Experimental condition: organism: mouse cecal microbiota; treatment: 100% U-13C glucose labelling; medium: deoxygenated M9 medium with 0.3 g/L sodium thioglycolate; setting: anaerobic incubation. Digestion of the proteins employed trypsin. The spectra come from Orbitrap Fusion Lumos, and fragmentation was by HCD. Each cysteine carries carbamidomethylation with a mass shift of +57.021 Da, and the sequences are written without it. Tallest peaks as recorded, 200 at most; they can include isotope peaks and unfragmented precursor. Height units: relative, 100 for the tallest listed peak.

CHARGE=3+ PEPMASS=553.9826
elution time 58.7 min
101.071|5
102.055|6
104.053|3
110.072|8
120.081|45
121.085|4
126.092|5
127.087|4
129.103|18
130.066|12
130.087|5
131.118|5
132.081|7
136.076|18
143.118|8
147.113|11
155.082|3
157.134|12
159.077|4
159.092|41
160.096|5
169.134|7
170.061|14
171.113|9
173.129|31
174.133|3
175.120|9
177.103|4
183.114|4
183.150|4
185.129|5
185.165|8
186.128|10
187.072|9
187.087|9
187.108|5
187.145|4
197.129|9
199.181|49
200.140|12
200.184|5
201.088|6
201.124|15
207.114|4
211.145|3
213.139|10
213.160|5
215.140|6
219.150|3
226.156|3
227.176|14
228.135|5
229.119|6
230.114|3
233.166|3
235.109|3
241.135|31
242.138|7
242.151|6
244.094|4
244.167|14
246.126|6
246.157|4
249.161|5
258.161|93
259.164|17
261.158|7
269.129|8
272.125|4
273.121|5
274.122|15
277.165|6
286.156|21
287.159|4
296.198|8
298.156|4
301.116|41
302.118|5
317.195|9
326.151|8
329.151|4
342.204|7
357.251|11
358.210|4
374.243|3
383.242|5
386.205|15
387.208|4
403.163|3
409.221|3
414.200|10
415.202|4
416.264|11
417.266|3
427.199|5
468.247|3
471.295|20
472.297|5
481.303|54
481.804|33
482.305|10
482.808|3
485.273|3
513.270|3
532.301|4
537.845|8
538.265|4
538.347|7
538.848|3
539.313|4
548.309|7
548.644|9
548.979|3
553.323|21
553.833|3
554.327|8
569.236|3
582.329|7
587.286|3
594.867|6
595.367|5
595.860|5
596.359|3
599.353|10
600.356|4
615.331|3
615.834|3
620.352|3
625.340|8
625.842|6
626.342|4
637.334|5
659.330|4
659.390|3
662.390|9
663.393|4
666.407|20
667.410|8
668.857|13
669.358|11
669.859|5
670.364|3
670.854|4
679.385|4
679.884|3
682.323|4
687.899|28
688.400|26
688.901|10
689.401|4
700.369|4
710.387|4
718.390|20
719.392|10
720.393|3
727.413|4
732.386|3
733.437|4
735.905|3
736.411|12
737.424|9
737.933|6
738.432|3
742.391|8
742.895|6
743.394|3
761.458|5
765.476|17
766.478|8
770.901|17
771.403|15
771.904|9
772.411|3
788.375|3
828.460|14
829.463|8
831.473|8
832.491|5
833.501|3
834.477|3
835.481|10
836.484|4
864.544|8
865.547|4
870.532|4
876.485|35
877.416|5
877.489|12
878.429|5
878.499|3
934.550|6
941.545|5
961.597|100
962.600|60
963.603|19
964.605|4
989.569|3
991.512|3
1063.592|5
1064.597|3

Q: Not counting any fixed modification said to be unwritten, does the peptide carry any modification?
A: No, none.

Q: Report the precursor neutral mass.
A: Evaluating 3 × (m/z − 1.00728) gives 1658.926 Da.

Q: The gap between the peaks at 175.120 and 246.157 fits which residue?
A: Observed difference: 71.037. Matching residue: alanine (A). Residue mass: 71.037.

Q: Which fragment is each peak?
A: y1+ +R 175.120, y2+ +A 246.157, y3+ +A 317.195, y4+ +V 416.264, y5++ +H 277.165, y6+ +L 666.407, y7+ +V 765.476, y7++ 383.242, y8+ +V 864.544, y9+ +P 961.597, y9++ 481.303, y10++ +L 537.845, y11++ +N 594.867, y12++ +E 659.390, y13++ +G 687.899, b2+ +WV 286.156, y13-NH3++ 679.385, b5-NH3+ 569.236, b6-NH3+ 682.323, a2+ 258.161, p-NH3+++ 548.309, internal-VAA 242.151, internal-PVV 296.198, internal-GEN 301.116, internal-GENL 414.200, Imm-E 102.055, Imm-H 110.072, Imm-W 159.092, Imm-W 13C 160.096, a2+ 13C 259.164, b2+ 13C 287.159, internal-GEN 13C 302.118, internal-GENL 13C 415.202, y4+ 13C 417.266, y9++ 13C 481.804, y9++ 13C2 482.305, y9++ 13C3 482.808, y10++ 13C 538.347, y10++ 13C2 538.848, p-NH3+++ 13C 548.644, p-NH3+++ 13C2 548.979, y11++ 13C 595.367, y6+ 13C 667.410, y13-NH3++ 13C 679.884, y13++ 13C 688.400, y13++ 13C2 688.901, y13++ 13C3 689.401, y7+ 13C 766.478, y8+ 13C 865.547, y9+ 13C 962.600, y9+ 13C2 963.603, y9+ 13C3 964.605

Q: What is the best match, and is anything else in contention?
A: WVGENLPVVLHVAAR
ID confidence: 99%

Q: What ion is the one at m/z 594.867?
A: m/z 594.867 = y11++; the last 11 residues (NLPVVLHVAAR), charge 2+.

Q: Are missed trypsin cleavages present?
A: Zero missed sites.